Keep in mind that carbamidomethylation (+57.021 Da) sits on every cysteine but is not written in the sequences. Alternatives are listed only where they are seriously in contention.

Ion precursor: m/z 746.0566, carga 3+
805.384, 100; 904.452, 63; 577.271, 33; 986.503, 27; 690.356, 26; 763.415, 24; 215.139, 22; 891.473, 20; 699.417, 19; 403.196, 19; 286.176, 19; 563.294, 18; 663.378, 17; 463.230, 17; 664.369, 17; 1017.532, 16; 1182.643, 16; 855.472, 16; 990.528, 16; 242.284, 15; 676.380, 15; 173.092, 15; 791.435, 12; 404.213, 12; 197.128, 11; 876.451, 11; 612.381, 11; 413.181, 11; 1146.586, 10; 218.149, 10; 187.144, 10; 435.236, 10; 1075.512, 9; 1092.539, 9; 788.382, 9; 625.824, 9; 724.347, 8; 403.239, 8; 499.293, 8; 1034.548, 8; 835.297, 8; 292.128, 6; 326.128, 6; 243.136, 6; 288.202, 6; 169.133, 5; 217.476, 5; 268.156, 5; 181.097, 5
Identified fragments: 288.202 is y2 +LR | 435.236 is y3 +M[Oxidation] | 563.294 is y4 +Q | 676.380 is y5 +L | 763.415 is y6 +S | 891.473 is y7 +Q | 625.824 is y10++ +PVY | 788.382 is y13++ +HGM | 173.092 is b2 +TA | 286.176 is b3 +L | 855.472 is b8 | 986.503 is b9 +M | 1182.643 is b11 +PV | 612.381 is y5-CH4SO | 699.417 is y6-CH4SO | 990.528 is y8-CH4SO | 326.128 is int(HGM)
Proposed peptide: TALVLYHGMPVYQSLQM[Oxidation]LR
Confidence: confident, 99%
Alternative assignments: none
Modified residues: oxidation on M17; Monoisotopic mass: 2235.1544 Da; Precursor mass error: -2.9 ppm; Bond coverage: 12 of 18; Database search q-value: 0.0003; Order taken from the database: T1-A2, V4-Y6, H7-G8, P10-V11, L18-R19

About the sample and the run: Experimental condition: organism: Arabidopsis thaliana; strain: Columbia; material: native 2D gel piece of submerged culture medium; genotype: wild type; medium: B5 liquid medium with 1% sucrose; extract: in-gel Lys-C/trypsin digest. Digested with trypsin. Setup: Q Exactive, HCD.